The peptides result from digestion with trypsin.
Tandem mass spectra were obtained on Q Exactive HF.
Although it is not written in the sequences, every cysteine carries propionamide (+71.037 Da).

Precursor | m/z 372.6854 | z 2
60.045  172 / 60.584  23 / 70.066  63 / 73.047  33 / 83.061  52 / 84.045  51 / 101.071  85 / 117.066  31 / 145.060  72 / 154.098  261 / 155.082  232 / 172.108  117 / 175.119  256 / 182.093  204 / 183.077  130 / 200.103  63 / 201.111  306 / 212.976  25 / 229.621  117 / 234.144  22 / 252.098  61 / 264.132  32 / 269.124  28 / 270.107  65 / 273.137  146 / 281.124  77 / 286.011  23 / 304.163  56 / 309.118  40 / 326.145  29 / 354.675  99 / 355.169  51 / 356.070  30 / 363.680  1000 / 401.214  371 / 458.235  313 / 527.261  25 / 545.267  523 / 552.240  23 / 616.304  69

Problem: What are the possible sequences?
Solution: QASGPER
ID confidence: 99%

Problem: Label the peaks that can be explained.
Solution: 175.119 is y1 | 304.163 is y2 | 401.214 is y3 | 458.235 is y4 | 229.621 is y4^2 | 545.267 is y5 | 273.137 is y5^2 | 616.304 is y6 | 200.103 is b2 | 527.261 is y5-H2O | 264.132 is y5-H2O^2 | 182.093 is b2-H2O | 183.077 is b2-NH3 | 269.124 is b3-H2O | 270.107 is b3-NH3 | 326.145 is b4-H2O | 552.240 is b6-H2O | 101.071 is a1 | 172.108 is a2 | 363.680 is parent-H2O^2 | 117.066 is SG-CO internal | 145.060 is SG internal | 155.082 is GP internal | 60.045 is imm. S | 70.066 is imm. P | 84.045 is imm. E-H2O

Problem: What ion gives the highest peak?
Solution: The signal at m/z 363.680 corresponds to parent-H2O^2, namely the whole peptide after loss of water.